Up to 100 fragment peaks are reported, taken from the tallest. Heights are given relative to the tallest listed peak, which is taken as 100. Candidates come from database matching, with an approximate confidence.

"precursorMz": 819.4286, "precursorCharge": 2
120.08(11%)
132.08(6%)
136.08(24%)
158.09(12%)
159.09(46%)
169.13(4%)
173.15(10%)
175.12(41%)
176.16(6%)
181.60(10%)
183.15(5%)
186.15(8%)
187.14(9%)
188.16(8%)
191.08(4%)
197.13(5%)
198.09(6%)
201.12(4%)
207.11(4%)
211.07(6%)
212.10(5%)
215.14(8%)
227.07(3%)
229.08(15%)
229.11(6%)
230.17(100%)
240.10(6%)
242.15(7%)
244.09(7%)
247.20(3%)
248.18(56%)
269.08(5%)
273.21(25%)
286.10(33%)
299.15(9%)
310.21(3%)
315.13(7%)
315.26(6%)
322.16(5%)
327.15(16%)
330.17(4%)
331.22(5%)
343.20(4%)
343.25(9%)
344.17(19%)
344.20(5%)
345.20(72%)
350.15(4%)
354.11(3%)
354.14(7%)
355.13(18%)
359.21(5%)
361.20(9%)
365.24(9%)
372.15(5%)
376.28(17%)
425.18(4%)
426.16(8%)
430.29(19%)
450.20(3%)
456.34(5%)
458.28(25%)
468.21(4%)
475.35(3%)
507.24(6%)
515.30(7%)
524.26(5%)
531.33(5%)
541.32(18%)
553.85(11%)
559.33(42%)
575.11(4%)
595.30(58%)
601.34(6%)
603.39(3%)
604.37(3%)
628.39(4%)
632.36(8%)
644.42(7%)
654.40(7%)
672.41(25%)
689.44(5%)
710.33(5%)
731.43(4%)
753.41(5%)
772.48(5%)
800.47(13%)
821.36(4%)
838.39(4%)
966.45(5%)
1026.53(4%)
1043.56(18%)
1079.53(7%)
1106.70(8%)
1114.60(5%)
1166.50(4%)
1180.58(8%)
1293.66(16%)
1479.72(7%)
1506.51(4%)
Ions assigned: 175.12 is y(1) +R; 361.20 is y(2) +W; 524.26 is y(3) +Y; 595.30 is y(4) +A; 710.33 is y(5) +D; 838.39 is y(6) +Q; 966.45 is y(7) +Q; 1079.53 is y(8) +L; 1180.58 is y(9) +T; 1293.66 is y(10) +I; 345.20 is b(1) +(tmt)-D; 458.28 is b(2) +I; 559.33 is b(3) +T; 672.41 is b(4) +L; 800.47 is b(5) +Q; 1043.56 is b(7) +QD; 1114.60 is b(8) +A; 158.09 is y(1)-NH3; 344.17 is y(2)-NH3; 507.24 is y(3)-NH3; 821.36 is y(6)-NH3; 541.32 is b(3)-H2O; 654.40 is b(4)-H2O; 1026.53 is b(7)-NH3; 430.29 is a(2); 531.33 is a(3); 644.42 is a(4); 772.48 is a(5); 187.14 is int IT-CO; 197.13 is int IT-H2O; 215.14 is int IT; 242.15 is int LQ; 244.09 is int QD; 315.13 is int QDA; 322.16 is int YW-CO; 343.20 is int TLQ; 350.15 is int YW; 372.15 is int QQD; 136.08 is imm. Y; 159.09 is imm. W; 230.17 is whole tag
Call: (tmt)-DITLQQDAYWR (99%)
PTMs: a TMT 6/10/11-plex tag on the N-terminus
Chemical formula: C71[13C]4H113N18[15N]O22
Monoisotopic mass: 1636.8412 Da
Precursor mass error: +0.9 ppm
Bond coverage: 10 of 10
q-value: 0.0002
Residues the ladder does not order: none

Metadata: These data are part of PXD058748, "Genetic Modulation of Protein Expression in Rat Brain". The specimen is from Rattus norvegicus. Recorded for this sample: material: whole brain. The protease here was trypsin. Data were collected with HCD fragmentation on Orbitrap Fusion.